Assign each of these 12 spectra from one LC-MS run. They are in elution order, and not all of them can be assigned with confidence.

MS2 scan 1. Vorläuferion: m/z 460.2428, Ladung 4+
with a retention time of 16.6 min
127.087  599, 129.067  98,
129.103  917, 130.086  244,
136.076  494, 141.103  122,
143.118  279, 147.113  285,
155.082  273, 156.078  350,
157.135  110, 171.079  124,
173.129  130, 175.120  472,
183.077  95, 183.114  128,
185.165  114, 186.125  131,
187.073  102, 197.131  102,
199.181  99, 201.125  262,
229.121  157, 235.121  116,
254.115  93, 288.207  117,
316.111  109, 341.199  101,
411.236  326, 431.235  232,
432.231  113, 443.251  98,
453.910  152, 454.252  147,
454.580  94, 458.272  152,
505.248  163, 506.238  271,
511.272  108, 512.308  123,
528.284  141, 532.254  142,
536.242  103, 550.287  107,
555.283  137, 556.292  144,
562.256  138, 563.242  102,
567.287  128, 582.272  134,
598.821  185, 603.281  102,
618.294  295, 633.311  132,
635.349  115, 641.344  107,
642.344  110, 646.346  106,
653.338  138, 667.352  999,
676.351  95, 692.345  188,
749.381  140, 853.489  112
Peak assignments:
ion	m/z
y1 +K	147.113
y3 +HG	341.199
y5 +VD	555.283
y6 +H	692.345
y7 +G	749.381
b4	506.238
y1-H2O	129.103
y1-NH3	130.086
y2-H2O	186.125
b2-H2O	254.115
b12-H2O^2	633.311
Best match: [+27.9949]-DKPHVNVGTIGHVDHGK
Assignment confidence: outside chance, 30%
Next best: DK[+27.9949]PHVNVGTIGHVDHGK - outside chance, 10%

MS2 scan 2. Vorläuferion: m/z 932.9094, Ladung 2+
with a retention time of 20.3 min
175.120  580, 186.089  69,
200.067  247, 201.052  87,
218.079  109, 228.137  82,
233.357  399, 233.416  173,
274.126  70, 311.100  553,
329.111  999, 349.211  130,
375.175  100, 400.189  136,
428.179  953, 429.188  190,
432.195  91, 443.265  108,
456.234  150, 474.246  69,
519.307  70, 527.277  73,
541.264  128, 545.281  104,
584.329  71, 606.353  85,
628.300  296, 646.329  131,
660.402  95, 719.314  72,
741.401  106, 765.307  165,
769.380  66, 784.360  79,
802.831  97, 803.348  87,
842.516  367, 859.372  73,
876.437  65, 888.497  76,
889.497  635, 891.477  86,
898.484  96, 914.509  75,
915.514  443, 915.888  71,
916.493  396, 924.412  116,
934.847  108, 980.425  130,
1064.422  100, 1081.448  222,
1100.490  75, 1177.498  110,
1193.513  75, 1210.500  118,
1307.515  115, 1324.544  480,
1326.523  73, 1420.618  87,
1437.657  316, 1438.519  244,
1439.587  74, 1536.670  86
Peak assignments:
ion	m/z
y6	765.307
y8 +SQ	980.425
y9 +T	1081.448
y10 +E	1210.500
y11 +N	1324.544
y12^2 +I	719.314
y13 +V	1536.670
b2 +[+27.9949]-DG	201.052
b3 +Q	329.111
b4 +V	428.179
b5 +I	541.264
b7 +NE	784.360
b10 +TSQ	1100.490
b14^2	802.831
b15^2 +L	859.372
y9-NH3	1064.422
y11-NH3	1307.515
y12-NH3	1420.618
b3-H2O	311.100
Best match: [+27.9949]-DGQVINETSQHHDDLE
Assignment confidence: probable, 85%
Modifications: formylation on the N-terminus

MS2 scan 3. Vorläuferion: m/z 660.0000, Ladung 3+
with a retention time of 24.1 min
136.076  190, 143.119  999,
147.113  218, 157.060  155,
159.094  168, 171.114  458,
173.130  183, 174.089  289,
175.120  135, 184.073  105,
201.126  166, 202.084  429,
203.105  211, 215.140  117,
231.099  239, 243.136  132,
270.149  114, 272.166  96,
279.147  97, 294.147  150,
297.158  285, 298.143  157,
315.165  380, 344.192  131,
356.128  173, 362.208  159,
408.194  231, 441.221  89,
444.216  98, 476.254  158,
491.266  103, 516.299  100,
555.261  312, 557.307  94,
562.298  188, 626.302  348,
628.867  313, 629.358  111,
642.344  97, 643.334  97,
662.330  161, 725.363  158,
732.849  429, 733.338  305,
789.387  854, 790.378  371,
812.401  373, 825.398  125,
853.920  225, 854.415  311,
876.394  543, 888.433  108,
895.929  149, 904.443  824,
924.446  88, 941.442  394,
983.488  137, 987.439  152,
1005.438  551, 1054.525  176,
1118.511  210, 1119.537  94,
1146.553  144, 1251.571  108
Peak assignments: no assignments
Best match: unknown

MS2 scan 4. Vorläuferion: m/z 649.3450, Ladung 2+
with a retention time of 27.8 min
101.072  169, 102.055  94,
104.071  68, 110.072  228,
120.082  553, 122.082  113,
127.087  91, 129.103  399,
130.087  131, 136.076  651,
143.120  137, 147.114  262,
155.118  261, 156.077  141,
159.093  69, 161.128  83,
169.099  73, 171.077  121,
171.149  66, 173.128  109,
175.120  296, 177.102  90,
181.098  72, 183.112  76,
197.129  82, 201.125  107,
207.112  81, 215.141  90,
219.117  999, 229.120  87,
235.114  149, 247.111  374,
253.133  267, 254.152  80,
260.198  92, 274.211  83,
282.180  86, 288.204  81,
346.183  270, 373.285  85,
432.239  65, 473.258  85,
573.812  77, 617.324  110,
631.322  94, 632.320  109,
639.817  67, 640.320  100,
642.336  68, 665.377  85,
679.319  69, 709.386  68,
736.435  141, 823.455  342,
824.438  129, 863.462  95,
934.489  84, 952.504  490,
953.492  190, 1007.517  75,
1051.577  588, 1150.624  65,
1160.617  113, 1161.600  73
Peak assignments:
ion	m/z
y1 +K	147.114
y2 +I	260.198
y5 +YE[+14.0157]V	665.377
y6 +A	736.435
y7 +S	823.455
y8 +E	952.504
y9 +V	1051.577
y10 +V	1150.624
b2 +M[+15.9949]V	247.111
b3 +V	346.183
y1-H2O	129.103
y1-NH3	130.087
y8-H2O	934.489
b2-CH4SO	183.112
b3-CH4SO	282.180
a2	219.117
internal-VE-CO	201.125
internal-VE	229.120
immonium E	102.055
immonium Y	136.076
Best match: M[+15.9949]VVESAYE[+14.0157]VIK
Assignment confidence: uncertain, 60%

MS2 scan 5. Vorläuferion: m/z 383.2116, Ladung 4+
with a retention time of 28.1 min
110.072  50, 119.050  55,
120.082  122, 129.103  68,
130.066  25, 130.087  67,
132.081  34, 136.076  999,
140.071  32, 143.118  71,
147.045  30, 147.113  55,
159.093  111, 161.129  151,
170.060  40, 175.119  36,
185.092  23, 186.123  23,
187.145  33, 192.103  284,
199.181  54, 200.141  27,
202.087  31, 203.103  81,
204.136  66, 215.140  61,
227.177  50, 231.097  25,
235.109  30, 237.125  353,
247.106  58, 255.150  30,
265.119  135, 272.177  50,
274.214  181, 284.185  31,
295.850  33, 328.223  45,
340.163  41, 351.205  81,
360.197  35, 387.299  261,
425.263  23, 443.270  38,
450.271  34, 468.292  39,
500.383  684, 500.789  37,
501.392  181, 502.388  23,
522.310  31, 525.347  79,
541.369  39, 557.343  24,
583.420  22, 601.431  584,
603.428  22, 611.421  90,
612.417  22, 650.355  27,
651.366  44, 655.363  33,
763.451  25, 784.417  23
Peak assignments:
ion	m/z
y1 +K	147.113
y2 +G	204.136
y3 +F	351.205
y4 +V	450.271
y8^2	443.270
y8^3	295.850
y9^2 +D	500.789
y11^2 +WL	650.355
b2 +TE	231.097
y1-H2O	129.103
y1-NH3	130.087
y2-H2O	186.123
a2	203.103
immonium H	110.072
immonium F	120.082
immonium W	159.093
Best match: TEWLDGK[+14.0157]HVVFGK
Assignment confidence: outside chance, 35%

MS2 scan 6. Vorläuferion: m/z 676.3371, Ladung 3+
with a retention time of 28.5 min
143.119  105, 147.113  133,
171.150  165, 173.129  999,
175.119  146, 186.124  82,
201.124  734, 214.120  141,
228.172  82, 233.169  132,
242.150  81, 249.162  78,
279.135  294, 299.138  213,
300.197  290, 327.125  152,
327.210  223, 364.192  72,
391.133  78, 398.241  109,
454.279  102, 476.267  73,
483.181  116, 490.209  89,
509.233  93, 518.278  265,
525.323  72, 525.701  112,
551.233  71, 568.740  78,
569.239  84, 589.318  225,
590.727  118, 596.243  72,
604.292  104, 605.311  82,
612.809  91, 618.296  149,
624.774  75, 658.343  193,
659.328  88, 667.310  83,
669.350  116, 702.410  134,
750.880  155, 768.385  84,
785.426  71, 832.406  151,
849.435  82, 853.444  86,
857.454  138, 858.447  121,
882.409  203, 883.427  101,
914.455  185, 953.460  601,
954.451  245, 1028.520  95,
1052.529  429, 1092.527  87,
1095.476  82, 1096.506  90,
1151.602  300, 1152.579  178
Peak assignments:
ion	m/z
y1 +K	147.113
y7	853.444
y9 +QD	1096.506
y11^2 +IQ	669.350
y12^2 +Y	750.880
y13^2 +Y	832.406
b2 +SL	201.124
b3 +Y	364.192
y10-NH3^2	604.292
b4-H2O	509.233
a2	173.129
Best match: SLYYYIQQDTK[+14.0157]GDYQK
Assignment confidence: outside chance, 30%
Next best: SLYYYIQQDTKGD[+14.0157]YQK - outside chance, 5%

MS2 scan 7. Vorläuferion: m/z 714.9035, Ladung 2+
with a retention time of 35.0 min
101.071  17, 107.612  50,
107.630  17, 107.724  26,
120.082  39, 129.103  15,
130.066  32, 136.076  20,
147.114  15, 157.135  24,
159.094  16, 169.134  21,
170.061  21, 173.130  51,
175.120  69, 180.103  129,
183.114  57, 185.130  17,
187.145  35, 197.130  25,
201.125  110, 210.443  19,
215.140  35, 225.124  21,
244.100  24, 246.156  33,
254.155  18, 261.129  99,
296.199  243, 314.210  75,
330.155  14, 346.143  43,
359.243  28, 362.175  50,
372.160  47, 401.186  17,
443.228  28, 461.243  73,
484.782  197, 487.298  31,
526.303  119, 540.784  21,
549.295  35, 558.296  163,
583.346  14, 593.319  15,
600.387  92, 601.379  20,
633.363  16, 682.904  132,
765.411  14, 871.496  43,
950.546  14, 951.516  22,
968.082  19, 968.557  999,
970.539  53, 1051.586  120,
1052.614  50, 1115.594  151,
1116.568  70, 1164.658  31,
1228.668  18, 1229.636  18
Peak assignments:
ion	m/z
y1 +R	175.120
y2 +A	246.156
y3 +L	359.243
y4 +Q	487.298
y5 +I	600.387
y7 +K[+27.9949]D	871.496
y8 +P	968.557
y8^2	484.782
y9 +M[+15.9949]	1115.594
y10 +I	1228.668
b2 +VT	201.125
b3 +I	314.210
b4 +M[+15.9949]	461.243
b5 +P	558.296
y8-H2O	950.546
y8-NH3	951.516
y9-H2O^2	549.295
b2-H2O	183.114
b3-H2O	296.199
b4-H2O	443.228
a2	173.130
parent-CH4SO^2	682.904
internal-LA-CO	157.135
internal-LA	185.130
internal-TI-CO	187.145
internal-TI-H2O	197.130
internal-TI	215.140
internal-IM[+15.9949]	261.129
internal-TIM[+15.9949]	362.175
internal-M[+15.9949]PK[+27.9949]	401.186
immonium Q	101.071
Best match: VTIM[+15.9949]PK[+27.9949]DIQLAR
Assignment confidence: probable, 90%
Modifications: oxidation on M4 and formylation on K6

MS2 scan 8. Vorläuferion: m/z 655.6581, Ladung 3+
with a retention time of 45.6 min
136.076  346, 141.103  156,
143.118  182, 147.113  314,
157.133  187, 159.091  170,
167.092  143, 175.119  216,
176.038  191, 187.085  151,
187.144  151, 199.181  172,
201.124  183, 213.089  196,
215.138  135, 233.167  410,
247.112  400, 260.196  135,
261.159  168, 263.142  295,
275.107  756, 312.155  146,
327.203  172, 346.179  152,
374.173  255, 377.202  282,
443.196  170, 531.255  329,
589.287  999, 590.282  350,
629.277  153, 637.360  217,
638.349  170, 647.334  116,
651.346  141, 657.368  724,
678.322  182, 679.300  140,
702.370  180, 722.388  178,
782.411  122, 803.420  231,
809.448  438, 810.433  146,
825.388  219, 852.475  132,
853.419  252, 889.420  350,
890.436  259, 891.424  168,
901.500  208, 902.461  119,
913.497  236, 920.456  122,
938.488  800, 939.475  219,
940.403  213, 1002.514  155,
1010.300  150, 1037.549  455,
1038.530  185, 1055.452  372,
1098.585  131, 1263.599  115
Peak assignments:
ion	m/z
y1 +K	147.113
y3 +TE	377.202
y5 +PD	589.287
y6 +L	702.370
y7 +T	803.420
b2 +LF	261.159
b7	889.420
b8 +I	1002.514
b10 +C[+57.0215]T	1263.599
a2	233.167
Best match: LFTFH[+57.0215]ADIC[+57.0215]TLPDTEK
Assignment confidence: uncertain, 50%
Next best: LFTFHAD[+57.0215]IC[+57.0215]TLPDTEK - outside chance, 10%; [+57.0215]-LFTFHADIC[+57.0215]TLPDTEK - outside chance, 5%

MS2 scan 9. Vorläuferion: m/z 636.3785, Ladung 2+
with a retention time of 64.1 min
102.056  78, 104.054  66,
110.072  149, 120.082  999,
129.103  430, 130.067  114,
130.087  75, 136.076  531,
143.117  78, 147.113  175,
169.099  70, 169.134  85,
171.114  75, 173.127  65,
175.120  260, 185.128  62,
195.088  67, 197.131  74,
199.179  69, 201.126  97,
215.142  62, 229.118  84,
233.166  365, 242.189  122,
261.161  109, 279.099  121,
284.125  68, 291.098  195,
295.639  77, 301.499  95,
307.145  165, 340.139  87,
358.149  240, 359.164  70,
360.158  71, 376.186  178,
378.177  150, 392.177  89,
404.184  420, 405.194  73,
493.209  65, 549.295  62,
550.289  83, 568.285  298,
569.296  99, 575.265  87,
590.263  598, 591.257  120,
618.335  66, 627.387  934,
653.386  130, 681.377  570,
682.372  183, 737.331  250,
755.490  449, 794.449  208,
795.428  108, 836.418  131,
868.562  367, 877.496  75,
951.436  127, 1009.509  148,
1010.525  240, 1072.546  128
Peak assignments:
ion	m/z
y1 +R	175.120
y5	627.387
y6 +K	755.490
y7 +L	868.562
b2 +[+27.9949]-DF	291.098
b3 +L	404.184
a3	376.186
immonium E	102.056
immonium F	120.082
Best match: [+27.9949]-DFLLKPELLR
Assignment confidence: favoured, 70%

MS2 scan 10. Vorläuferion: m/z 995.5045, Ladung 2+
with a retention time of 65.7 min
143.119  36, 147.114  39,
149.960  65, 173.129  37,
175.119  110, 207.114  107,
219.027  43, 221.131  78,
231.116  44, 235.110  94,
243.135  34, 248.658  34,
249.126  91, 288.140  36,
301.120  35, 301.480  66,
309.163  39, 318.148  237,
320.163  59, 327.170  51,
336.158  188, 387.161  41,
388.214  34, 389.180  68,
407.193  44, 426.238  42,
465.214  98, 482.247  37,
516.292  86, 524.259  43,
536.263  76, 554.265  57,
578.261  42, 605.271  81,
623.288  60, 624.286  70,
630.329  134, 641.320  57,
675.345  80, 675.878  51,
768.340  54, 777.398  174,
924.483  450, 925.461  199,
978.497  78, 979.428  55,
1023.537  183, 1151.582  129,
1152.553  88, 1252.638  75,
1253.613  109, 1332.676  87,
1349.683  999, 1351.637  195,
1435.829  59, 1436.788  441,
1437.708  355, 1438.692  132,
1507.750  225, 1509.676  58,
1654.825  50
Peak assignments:
ion	m/z
y1 +R	175.119
y5	516.292
y6 +N	630.329
y7 +F	777.398
y8 +F	924.483
y9 +V	1023.537
y10 +Q	1151.582
y11 +T	1252.638
y12 +P	1349.683
y12^2	675.345
y14 +AS	1507.750
y15 +F	1654.825
b2 +SF	235.110
b3 +T	336.158
b5 +FA	554.265
y12-NH3	1332.676
b3-H2O	318.148
b4-H2O	465.214
b6-H2O	623.288
a2	207.114
internal-TFAS	407.193
Best match: SFTFASPTQVFFNGANVR
Assignment confidence: secure, 99%
Modifications: none; Termini: one end was not made by the enzyme

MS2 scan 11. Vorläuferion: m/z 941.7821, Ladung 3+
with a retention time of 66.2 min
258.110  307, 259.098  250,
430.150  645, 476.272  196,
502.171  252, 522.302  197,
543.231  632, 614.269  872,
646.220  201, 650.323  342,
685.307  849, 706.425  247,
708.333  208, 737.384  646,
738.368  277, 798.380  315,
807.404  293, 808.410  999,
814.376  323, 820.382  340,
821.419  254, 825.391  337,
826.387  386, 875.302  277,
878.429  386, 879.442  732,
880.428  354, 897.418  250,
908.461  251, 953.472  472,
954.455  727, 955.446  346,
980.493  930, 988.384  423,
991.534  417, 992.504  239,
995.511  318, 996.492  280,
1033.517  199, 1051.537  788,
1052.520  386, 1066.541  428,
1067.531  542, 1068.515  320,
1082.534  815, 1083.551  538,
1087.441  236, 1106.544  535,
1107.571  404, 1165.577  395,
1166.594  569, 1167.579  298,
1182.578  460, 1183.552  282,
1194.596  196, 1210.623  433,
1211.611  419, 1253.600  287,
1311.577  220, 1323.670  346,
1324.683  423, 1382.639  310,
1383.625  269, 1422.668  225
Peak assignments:
ion	m/z
y4	476.272
y6 +SS	650.323
y8 +AS	808.410
y9 +A	879.442
y10 +T	980.493
y11 +A	1051.537
b5	708.333
b6 +V	807.404
b7 +A	878.429
b8 +L	991.534
b9 +D	1106.544
b10 +F	1253.600
b11 +E	1382.639
y11-H2O	1033.517
Best match: EK[+14.0157]LC[+57.0215]YVALDFENEM[+15.9949]ATAASSSSLEK
Assignment confidence: favoured, 70%
Next best: E[+14.0157]KLC[+57.0215]YVALDFENEM[+15.9949]ATAASSSSLEK - outside chance, 20%

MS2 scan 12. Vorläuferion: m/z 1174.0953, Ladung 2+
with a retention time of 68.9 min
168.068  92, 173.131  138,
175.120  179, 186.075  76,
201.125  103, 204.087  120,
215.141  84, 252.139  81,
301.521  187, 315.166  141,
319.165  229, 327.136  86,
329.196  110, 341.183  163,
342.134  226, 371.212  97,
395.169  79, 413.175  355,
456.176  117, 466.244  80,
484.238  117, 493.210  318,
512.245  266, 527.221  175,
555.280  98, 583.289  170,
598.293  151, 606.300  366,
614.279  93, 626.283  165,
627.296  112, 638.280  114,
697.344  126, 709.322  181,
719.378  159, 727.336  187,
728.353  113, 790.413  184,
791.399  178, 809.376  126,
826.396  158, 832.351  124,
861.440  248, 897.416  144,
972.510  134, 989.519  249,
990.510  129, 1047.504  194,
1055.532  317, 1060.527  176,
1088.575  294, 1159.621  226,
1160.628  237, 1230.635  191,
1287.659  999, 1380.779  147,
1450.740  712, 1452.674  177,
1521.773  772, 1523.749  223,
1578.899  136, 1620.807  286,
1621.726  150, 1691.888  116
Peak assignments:
ion	m/z
y3 +GDK	319.165
y6 +VLM[+57.0215]	719.378
y7 +A	790.413
y8 +A	861.440
y9 +Q	989.519
y10 +V	1088.575
y11 +A	1159.621
y12 +A	1230.635
y13 +G	1287.659
y14 +Y	1450.740
y15 +A	1521.773
y17 +AV	1691.888
b2 +SI	201.125
b3 +N	315.166
b7	727.336
b8 +V	826.396
b9 +A	897.416
b6-H2O	638.280
b7-H2O	709.322
b8-NH3	809.376
a2	173.131
internal-NPDE	456.176
y11 isotope	1160.628
Best match: SINPDEAVAYGAAVQAAVLM[+57.0215]GDK
Assignment confidence: favoured, 65%
Next best: SINPDEAVAYGAAVQAAVLMGD[+57.0215]K - outside chance, 5%

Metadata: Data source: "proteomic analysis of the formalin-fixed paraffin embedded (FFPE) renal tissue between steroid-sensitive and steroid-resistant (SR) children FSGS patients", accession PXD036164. Sample organism: Homo sapiens. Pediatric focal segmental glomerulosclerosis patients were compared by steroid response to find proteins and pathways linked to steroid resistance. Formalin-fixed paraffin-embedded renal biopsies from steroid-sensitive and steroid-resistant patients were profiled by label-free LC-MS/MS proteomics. FFPE sections deparaffinized (xylene, ethanol series), lysed/reduced/alkylated at 99°C, trypsin digested, C18 desalted; EASY-nLC 1200 C18 75 min gradient on Q Exactive HF-X, DDA, HCD. Proteins were digested with trypsin. The experiment used HCD for fragmentation.